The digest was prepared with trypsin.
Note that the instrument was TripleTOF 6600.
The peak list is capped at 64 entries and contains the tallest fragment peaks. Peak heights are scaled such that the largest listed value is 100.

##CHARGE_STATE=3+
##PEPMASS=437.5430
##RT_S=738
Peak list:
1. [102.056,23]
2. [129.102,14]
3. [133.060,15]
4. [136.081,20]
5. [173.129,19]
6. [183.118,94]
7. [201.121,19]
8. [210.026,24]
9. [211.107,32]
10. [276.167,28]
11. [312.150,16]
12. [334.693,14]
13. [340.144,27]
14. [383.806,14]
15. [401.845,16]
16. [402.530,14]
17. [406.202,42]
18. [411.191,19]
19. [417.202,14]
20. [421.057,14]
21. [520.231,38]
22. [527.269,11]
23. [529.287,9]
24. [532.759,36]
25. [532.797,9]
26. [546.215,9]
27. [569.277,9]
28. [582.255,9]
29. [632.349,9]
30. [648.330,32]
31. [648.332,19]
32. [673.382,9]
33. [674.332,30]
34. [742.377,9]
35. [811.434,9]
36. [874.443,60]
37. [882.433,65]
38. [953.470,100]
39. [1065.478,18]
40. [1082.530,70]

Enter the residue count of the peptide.
11 amino acid residues.

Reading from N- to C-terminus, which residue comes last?
Arginine, written R.

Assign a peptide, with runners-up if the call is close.
EVEAAYKDETR
Certainty: 99%
Alternative assignments: nothing close

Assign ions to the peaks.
{"a1": 102.056, "a2": 201.121, "b2-H2O": 211.107, "y2": 276.167, "y6++": 406.202, "b4-H2O": 411.191, "y9-H2O++": 532.759, "y5": 648.332, "y7": 882.433, "y8": 953.470, "y9-NH3": 1065.478}

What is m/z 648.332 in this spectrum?
That peak, m/z 648.332, is y5: the last 5 residues (KDETR), charge 1+.

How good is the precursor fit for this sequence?
Calculated m/z 437.5456 implies an error of -6.0 ppm.

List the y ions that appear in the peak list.
y2, y5, y6, y7 and y8.

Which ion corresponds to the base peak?
The ion y8 gives the peak at m/z 953.470; it corresponds to the last 8 residues (AAYKDETR), charge 1+.